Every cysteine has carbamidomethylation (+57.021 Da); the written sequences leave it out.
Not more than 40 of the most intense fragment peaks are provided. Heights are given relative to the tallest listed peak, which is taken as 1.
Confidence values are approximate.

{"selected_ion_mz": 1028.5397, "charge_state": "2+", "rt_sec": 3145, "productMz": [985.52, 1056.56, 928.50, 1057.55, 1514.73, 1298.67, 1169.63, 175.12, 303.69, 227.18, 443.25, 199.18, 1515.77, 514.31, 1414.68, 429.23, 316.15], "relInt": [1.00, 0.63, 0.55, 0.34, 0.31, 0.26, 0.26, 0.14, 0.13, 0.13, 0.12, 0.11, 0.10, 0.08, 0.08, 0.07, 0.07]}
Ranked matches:
1. IITDVTDELAGPGTAWQLR	0.99
Modifications: none; Molecular formula: C91H146N24O30; Precursor error: +0.6 ppm; Intensity explained: 82%; Cleavages seen: 9 of 18; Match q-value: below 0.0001; From protein: Isoprenyl transferase (RAM_41485, A0A9R0UD71); Neutral mass: 2055.065 Da
Peak labels: y1 at 175.12, y8 at 928.50, y9 at 985.52, y10 at 1056.56, y11 at 1169.63, y12 at 1298.67, y14 at 1514.73, b2 at 227.18, b4 at 443.25, a2 at 199.18, ITDV internal at 429.23

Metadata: The sample was obtained from Amycolatopsis mediterranei S699. Sample details: material: cells. The protein sample was treated with trypsin for digestion. The mass spectrometer used for acquisition was Q Exactive.